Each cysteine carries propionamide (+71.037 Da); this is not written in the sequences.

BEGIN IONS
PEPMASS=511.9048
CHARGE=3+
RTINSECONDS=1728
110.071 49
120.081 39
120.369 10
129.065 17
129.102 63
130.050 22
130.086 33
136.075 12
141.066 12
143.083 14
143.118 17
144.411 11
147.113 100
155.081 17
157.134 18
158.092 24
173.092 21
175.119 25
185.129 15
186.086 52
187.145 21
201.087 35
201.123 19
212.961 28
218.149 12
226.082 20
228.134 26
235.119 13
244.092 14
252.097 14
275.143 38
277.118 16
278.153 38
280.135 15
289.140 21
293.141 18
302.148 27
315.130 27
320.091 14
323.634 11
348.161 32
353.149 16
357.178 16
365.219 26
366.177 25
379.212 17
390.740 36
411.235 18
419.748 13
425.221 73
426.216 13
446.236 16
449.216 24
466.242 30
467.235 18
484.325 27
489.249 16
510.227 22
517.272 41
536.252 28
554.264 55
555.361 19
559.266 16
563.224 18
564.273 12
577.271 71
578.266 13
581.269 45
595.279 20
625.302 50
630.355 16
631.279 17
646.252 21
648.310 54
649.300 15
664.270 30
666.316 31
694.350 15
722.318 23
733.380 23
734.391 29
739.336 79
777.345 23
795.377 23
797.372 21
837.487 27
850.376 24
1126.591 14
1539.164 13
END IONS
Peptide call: EVHTQAENAEFMK (very strong, 99%)
PTMs: none | Molecular formula: C65H100N18O23S | Precursor error: -0.2 ppm | Explained intensity: 53% | Order not fixed by the main ion series: E1-H3, T4-Q5
Fragment annotation: y1 at 147.11; y6 at 739.34; y3 at 425.22; b5-H2O at 577.27; y1-H2O at 129.10; y4 at 554.26; b6-H2O at 648.31; int. NA at 186.09; y5 at 625.30; imm. H at 110.07; imm. F at 120.08; y2 at 278.15; int. AE at 201.09; y1-NH3 at 130.09; b3-H2O at 348.16; b6 at 666.32; int. VHTQ at 466.24; y4-H2O at 536.25; int. AEN at 315.13; b3 at 366.18; b4-H2O at 449.22; y7-H2O at 850.38; int. NA-CO at 158.09; y6-NH3 at 722.32; b7-H2O at 777.35; b5-H2O²⁺ at 289.14; int. AE-CO at 173.09; int. EN-H2O at 226.08; b5 at 595.28; a2 at 201.12; int. EF at 277.12; b6-NH3 at 649.30; int. EN at 244.09

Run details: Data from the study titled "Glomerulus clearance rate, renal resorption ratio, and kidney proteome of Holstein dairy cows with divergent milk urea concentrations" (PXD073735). Sample: Bos taurus. The sample: strain: German Holstein; material: kidney cortex and medulla; medium: total mixed ration, 15% crude protein. Digestion was done with trypsin. Acquired on Q Exactive HF.